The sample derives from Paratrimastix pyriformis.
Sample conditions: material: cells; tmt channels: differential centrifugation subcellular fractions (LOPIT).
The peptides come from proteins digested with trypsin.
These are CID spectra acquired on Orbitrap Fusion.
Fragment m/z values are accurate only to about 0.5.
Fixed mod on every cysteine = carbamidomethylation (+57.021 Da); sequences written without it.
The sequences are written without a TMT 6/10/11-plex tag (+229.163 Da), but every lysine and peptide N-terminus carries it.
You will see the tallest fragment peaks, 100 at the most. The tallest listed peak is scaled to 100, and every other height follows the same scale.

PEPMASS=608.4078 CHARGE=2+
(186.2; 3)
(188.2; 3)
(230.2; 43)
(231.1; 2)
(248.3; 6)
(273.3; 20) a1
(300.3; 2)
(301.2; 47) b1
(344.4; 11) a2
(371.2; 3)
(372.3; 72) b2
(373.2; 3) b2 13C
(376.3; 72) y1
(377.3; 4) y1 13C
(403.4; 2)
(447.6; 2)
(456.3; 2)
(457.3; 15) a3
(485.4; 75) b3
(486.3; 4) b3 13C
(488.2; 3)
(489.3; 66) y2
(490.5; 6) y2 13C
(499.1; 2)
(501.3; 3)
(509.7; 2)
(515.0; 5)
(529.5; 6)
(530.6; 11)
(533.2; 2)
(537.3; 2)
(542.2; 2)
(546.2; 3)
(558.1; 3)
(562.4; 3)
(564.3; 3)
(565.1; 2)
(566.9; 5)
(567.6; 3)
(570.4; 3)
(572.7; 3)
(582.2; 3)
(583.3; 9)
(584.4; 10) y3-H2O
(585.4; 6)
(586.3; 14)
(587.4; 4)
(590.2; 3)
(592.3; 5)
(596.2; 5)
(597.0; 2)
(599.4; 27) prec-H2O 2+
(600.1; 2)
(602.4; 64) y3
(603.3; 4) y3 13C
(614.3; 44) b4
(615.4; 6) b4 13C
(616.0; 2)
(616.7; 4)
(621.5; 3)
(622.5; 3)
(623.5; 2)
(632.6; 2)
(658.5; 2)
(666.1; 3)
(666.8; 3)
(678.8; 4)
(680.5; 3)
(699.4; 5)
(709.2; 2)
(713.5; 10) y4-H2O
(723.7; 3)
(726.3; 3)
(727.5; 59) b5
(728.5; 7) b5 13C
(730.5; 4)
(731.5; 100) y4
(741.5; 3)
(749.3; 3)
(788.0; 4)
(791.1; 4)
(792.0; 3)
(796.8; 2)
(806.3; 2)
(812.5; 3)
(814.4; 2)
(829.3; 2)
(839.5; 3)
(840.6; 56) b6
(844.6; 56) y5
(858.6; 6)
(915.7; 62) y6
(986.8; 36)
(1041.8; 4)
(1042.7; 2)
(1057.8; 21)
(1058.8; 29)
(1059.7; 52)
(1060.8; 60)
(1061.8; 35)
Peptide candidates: {"AAIEILK": 0.99}
Modifications: only the fixed ones; Error: +0.5 ppm; Matched intensity: 64%; Bond coverage: 6 of 6; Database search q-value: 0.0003; Protein match: superoxide dismutase (PAPYR_9080, A0ABQ8UBS5); Precursor neutral mass: 1214.801 Da